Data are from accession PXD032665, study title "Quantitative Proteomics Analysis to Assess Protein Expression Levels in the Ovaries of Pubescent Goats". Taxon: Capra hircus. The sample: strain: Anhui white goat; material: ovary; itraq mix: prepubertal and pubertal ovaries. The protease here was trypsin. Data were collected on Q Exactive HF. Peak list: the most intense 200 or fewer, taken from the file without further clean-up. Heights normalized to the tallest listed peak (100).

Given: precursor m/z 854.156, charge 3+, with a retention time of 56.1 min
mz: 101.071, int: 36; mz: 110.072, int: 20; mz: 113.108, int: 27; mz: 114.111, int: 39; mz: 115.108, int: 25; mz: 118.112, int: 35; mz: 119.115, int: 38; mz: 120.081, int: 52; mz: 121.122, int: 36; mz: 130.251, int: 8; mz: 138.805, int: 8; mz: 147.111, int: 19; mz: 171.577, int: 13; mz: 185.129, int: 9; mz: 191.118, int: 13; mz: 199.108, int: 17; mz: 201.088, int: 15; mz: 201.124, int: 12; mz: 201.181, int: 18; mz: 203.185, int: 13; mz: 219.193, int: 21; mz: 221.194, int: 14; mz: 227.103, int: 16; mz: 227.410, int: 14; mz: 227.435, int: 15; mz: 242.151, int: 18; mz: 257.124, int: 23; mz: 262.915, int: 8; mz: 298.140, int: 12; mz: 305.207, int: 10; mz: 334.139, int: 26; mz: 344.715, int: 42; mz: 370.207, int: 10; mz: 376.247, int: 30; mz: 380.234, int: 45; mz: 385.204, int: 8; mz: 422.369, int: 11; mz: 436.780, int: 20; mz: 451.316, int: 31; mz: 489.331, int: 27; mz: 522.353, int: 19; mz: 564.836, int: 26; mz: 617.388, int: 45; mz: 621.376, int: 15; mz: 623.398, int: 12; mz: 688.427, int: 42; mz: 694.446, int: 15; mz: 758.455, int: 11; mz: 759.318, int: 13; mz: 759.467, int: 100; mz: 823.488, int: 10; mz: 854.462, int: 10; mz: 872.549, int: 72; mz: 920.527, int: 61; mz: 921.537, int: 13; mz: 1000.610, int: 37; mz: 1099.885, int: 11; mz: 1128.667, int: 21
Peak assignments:
451.316	y1+ +K[iTRAQ8plex]
522.353	y2+ +A
623.398	y3+ +T
694.446	y4+ +A
823.488	y5+ +E
920.527	y6+ +P
376.247	b1+ +[iTRAQ8plex]-A
489.331	b2+ +L
617.388	b3+ +Q
688.427	b4+ +A
759.467	b5+ +A
872.549	b6+ +I
1000.610	b7+ +Q
1128.667	b8+ +Q
185.129	AI internal
199.108	PE-CO internal
201.088	AE internal
227.103	PE internal
242.151	LQ internal
257.124	QQ internal
298.140	PEA internal
370.207	IQQ internal
385.204	LAEA internal
101.071	immonium Q
113.108	reporter ion
114.111	reporter ion
115.108	reporter ion
118.112	reporter ion
119.115	reporter ion
121.122	reporter ion
921.537	y6+ isotope
Peptide: [iTRAQ8plex]-ALQAAIQQLAEAQPEATAK[iTRAQ8plex]
Estimated probability: 0.99
Elemental formula: C98[13C]14H190N30[15N]2O35 | Calculated mass: 2559.4482 Da | Bond coverage: 14 of 18 | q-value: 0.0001 | Neutral mass: 2559.446 Da | Order taken from the database: L9-Q13